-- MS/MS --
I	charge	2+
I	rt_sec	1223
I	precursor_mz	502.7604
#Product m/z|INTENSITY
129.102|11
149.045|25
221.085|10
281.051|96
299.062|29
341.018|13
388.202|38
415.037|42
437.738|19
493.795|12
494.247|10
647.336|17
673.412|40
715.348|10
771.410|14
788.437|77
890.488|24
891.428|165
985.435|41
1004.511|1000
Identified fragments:
ion	m/z
precursor	1004.511
y7	788.437
y6	673.412
y7-NH3	771.410
precursor-NH3(2+)	494.247
b6	715.348
Possible sequences:
* SEDRARASL	probable
Calculated mass: 1003.5047 Da
Intensity explained: 68%
Source protein: Tapasin-related protein (TAPBPL, Q9BX59)
Location: 54-62
Taxon: Homo sapiens

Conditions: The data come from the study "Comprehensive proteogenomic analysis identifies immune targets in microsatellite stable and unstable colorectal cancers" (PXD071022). The sample under study is from Homo sapiens. Sample details: material: primary tumor tissue (large intestine); clinical group: colorectal adenocarcinoma; extract: HLA class I peptides (W6/32 immunoprecipitation). Which protease was used? None; the peptides were measured undigested. Acquisition instrument: Orbitrap Ascend.